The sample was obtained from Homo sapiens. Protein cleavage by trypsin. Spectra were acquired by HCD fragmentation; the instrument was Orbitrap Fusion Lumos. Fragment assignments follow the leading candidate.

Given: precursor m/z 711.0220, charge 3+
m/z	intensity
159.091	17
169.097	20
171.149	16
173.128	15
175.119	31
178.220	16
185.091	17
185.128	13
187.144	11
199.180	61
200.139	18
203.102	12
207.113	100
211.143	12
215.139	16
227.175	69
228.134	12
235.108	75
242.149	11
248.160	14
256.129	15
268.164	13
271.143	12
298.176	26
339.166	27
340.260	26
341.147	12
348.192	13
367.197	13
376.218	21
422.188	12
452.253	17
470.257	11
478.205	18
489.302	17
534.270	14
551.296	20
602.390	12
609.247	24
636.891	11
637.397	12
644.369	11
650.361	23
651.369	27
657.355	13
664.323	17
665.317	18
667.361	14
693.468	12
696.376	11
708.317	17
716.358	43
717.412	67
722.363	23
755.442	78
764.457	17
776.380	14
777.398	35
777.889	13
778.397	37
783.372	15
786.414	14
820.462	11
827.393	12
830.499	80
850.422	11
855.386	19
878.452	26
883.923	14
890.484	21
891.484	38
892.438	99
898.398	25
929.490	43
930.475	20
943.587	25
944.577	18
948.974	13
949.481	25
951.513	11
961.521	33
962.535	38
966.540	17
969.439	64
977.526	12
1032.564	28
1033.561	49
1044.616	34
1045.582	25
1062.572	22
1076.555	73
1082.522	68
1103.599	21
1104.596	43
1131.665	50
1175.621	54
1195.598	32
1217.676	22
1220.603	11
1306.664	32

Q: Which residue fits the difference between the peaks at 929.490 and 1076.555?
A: Between the peaks lies a gap of 147.065, matching phenylalanine (F), for which the residue mass is 147.068.

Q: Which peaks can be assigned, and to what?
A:
m/z 175.119: y1 +R
m/z 755.442: y6
m/z 929.490: y7 +C[Propionamide]
m/z 1076.555: y8 +F
m/z 1175.621: y9 +V
m/z 1306.664: y10 +M
m/z 722.363: y11(2+) +H
m/z 892.438: y14(2+) +PDQ
m/z 948.974: y15(2+) +I
m/z 235.108: b2 +SF
m/z 348.192: b3 +I
m/z 777.889: y12-17(2+)
m/z 883.923: y14-17(2+)
m/z 207.113: a2
m/z 341.147: internal-PDQ
m/z 478.205: internal-PDQH
m/z 609.247: internal-PDQHM
m/z 708.317: internal-PDQHMV
m/z 949.481: y15(2+) 13C

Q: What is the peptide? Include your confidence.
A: SFIPDQHMVFC[Propionamide]PEQLLR, probable

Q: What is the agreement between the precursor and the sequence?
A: Calculation gives m/z 711.0203, hence an error of +2.4 ppm.